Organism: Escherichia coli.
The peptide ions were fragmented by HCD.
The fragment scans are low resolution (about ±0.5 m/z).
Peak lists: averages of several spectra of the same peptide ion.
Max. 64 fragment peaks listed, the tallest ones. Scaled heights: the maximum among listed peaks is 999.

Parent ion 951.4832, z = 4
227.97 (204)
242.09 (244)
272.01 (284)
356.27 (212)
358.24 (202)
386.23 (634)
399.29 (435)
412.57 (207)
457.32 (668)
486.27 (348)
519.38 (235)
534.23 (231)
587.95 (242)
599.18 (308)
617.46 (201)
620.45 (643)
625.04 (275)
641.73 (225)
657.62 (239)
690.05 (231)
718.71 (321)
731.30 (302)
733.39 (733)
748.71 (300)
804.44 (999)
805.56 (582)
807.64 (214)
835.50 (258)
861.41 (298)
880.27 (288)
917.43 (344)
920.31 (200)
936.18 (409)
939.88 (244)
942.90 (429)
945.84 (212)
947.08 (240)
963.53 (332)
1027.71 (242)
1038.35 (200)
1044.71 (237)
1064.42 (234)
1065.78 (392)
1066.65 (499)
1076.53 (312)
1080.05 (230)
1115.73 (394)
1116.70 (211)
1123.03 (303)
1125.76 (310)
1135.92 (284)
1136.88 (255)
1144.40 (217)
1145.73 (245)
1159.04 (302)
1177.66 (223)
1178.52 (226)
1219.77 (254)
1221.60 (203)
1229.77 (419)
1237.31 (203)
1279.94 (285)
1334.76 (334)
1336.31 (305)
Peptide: LQDELPATEFSMWIRPLQAELSDNTLALYAPNR
Confidence: 0.90
Modified residues: none
Explained intensity: 37%
Taxon: Escherichia coli
Matched peaks: b2 = 242.09 | y3 = 386.23 | y4 = 457.32 | b4 = 486.27 | b5 = 599.18 | y5 = 620.45 | y6 = 733.39 | y7 = 804.44 | y7 iso1 = 805.56 | y8 = 917.43 | y24+++ or y17-H2O++ = 936.18 | prec-H2O++++ = 947.08 | b10 = 1144.40 | b20++ = 1178.52 | y21++ = 1221.60 | y12 = 1334.76 | b23++ = 1336.31